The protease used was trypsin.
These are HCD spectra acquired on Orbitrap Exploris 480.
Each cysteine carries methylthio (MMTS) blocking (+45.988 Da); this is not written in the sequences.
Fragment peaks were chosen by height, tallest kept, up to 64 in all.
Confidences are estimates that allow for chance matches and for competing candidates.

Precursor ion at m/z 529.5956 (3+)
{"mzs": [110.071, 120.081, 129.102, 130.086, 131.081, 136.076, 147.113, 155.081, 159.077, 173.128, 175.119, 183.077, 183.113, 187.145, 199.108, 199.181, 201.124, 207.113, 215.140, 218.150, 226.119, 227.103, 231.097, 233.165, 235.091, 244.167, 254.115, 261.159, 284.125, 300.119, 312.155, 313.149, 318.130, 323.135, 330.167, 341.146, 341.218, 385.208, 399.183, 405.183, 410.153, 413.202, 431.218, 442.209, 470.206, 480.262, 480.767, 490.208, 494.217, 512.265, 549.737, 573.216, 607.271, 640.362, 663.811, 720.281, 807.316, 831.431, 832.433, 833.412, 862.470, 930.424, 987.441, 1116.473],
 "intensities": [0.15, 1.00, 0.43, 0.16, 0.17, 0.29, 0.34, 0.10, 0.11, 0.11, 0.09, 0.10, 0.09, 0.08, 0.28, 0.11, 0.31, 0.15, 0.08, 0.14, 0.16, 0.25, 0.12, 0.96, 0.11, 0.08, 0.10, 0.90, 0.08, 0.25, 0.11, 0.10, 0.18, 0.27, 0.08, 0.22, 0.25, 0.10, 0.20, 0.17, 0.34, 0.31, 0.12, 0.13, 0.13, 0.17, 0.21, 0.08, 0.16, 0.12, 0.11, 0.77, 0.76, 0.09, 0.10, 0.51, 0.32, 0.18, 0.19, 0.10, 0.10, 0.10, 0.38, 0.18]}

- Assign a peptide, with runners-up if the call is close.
  LFLPEGPCEHTVAK
Estimated confidence: near certain, 99%
Not ruled out: none found

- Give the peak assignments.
  y1+ (147.113); y2+ (218.150); y8+ (930.424); y9+ (987.441); y9++ (494.217); y10+ (1116.473); y11++ (607.271); y11+++ (405.183); y12++ (663.811); b2+ (261.159); y1-H2O+ (129.102); y1-NH3+ (130.086); y2-NH3+ (201.124); y10-H2O++ (549.737); a2+ (233.165); PEG internal (284.125); immonium H (110.071); immonium F (120.081)